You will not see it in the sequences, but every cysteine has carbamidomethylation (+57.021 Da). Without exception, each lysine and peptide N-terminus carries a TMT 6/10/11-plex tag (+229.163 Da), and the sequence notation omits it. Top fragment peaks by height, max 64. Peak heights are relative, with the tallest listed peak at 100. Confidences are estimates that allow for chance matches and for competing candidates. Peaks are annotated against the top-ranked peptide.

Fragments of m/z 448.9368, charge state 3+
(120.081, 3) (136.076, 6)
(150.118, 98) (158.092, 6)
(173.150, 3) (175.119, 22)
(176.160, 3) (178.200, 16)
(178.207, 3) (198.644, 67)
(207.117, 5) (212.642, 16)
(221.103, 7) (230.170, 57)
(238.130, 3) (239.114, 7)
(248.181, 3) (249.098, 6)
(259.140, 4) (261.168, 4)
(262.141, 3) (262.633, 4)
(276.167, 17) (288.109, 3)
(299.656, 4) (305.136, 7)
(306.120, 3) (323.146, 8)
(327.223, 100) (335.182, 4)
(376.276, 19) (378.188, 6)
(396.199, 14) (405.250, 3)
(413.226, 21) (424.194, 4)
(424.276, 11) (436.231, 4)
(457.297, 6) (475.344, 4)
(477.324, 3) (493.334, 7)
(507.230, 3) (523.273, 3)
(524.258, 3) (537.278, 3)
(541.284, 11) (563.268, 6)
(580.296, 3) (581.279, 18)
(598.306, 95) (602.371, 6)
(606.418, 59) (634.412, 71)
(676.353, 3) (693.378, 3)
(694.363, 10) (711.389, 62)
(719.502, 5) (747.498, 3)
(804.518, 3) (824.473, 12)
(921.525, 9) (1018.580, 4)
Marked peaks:
- y_1 +R, 175.119
- y_2 +T, 276.167
- y_3 +H, 413.226
- y_3^2, 207.117
- y_4 +Q, 541.284
- y_5 +G, 598.306
- y_5^2, 299.656
- y_6 +L, 711.389
- y_7 +L, 824.473
- y_8 +P, 921.525
- y_9 +P, 1018.580
- b_1 +P, 327.223
- b_2 +P, 424.276
- b_4 +PL, 634.412
- b_5 +L, 747.498
- b_6 +G, 804.518
- y_1-17, 158.092
- y_2-17, 259.140
- y_3-17, 396.199
- y_4-18, 523.273
- y_4-17, 524.258
- y_4-18^2, 262.141
- y_4-17^2, 262.633
- y_5-18, 580.296
- y_5-17, 581.279
- y_6-18, 693.378
- y_6-17, 694.363
- a_3, 493.334
- a_4, 606.418
- a_5, 719.502
- internal HT-18, 221.103
- internal HT, 239.114
- internal GQH, 323.146
- internal GQHT, 424.194
- internal LGQH, 436.231
- cleaved tag, 230.170
Suggested sequence: PPPLLGQHTR
Assignment confidence: 99%
Not ruled out: nothing close
Modified residues: only the fixed ones; Monoisotopic mass: 1343.7877 Da; Matched intensity: 69%; Cleavages seen: 9 of 9; Protein: Succinyl-CoA:glutarate CoA-transferase (Sugct, Q7TNE1); Organism: Mus musculus; Residues the ladder does not order: none

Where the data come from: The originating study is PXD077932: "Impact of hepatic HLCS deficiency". The origin of the sample is Mus musculus. Sample details: run type: fraction series; material: liver; genotype: Hlcs floxed; time: 24 h fasted; tmt mix: eGFP-injected control and iCre-injected Hlcs liver knockout; fraction: 7. Digestion protease: trypsin. MS instrument: Orbitrap Fusion Lumos | fragmentation: HCD.